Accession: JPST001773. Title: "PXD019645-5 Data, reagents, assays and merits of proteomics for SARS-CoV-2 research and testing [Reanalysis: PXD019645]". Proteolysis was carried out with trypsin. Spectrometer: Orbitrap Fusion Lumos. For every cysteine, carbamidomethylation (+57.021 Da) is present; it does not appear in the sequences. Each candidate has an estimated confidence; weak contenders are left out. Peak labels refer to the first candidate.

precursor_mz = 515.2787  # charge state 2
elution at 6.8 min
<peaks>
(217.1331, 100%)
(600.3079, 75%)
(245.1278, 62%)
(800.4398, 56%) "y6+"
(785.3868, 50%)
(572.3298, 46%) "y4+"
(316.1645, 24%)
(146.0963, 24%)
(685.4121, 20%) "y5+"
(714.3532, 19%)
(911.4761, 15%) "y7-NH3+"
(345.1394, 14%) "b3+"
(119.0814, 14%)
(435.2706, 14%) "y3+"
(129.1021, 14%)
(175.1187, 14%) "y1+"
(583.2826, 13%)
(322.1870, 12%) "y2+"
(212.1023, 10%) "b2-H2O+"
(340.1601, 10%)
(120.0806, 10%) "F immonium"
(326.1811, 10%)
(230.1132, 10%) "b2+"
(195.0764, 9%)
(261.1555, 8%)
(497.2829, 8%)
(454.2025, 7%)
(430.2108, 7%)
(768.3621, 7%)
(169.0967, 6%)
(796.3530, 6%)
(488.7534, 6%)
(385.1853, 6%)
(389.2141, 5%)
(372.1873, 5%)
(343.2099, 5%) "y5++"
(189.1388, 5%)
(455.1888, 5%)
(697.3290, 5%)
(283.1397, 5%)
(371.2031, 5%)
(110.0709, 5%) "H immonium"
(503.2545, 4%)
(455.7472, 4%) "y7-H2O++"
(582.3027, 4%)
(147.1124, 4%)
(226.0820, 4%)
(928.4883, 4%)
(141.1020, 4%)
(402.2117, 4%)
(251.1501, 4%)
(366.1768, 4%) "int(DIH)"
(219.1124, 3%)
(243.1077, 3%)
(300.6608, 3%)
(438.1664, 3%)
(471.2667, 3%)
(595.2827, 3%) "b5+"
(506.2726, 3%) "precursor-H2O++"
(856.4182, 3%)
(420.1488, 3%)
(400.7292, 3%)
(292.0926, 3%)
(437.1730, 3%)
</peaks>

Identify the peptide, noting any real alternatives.
  TQDIHIFR [confident]

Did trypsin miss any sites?
None.

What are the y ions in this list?
y1, y2, y3, y4, y5 and y6.

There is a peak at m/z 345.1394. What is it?
The peak at m/z 345.1394 comes from b3+, that is, the first 3 residues (TQD), charge 1+.